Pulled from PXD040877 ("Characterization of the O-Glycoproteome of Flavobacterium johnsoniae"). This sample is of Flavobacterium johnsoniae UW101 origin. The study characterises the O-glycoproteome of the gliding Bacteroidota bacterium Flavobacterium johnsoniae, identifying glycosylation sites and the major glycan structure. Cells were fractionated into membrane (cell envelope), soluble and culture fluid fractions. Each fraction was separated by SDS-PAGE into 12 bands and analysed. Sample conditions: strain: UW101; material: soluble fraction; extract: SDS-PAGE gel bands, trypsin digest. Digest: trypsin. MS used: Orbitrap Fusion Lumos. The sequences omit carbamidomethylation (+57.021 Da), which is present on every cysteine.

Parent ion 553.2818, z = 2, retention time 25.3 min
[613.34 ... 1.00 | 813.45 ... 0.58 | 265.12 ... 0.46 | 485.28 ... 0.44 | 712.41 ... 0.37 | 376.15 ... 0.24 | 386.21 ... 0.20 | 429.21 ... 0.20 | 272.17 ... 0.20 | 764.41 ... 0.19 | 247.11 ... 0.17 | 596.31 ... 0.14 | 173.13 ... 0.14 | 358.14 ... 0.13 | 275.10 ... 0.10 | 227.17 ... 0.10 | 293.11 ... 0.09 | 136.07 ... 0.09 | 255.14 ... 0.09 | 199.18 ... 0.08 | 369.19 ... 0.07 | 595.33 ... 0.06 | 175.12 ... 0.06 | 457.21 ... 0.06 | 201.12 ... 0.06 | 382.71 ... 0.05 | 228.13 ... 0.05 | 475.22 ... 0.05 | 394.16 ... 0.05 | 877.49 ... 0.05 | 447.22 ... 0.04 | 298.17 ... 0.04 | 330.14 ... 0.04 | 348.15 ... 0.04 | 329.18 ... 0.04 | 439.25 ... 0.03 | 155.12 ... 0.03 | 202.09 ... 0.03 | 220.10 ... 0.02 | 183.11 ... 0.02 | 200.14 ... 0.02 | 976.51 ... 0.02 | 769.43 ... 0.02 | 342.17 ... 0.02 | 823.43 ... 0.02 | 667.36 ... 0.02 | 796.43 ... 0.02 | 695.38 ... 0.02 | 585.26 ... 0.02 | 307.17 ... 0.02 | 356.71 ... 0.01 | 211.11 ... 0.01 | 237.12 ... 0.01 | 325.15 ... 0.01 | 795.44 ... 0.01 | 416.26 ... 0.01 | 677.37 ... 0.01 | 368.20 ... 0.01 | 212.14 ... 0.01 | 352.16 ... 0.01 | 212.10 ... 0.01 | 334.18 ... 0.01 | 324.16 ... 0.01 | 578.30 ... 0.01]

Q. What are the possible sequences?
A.
#1 EYTVQVNPR 99%

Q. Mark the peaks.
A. 136.07 immonium Y | 173.13 internal TV-CO | 175.12 y1 | 183.11 internal TV-H2O | 200.14 internal VQ-CO | 201.12 internal TV | 212.10 internal NP | 228.13 internal VQ | 255.14 y2-NH3 | 265.12 a2 | 272.17 y2 | 275.10 b2-H2O | 293.11 b2 | 307.17 y5^2 | 329.18 internal TVQ | 342.17 internal QVN | 356.71 y6^2 | 368.20 y3-H2O | 369.19 y3-NH3 | 376.15 b3-H2O | 386.21 y3 | 394.16 b3 | 475.22 b4-H2O | 485.28 y4 | 596.31 y5-NH3 | 613.34 y5 | 695.38 y6-NH3 | 712.41 y6 | 795.44 y7-H2O | 796.43 y7-NH3 | 813.45 y7 | 976.51 y8

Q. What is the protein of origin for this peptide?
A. Putative cysteine ligase BshC (bshC, A5F9Z4), residues 265 to 273.

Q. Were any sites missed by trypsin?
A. The peptide contains none.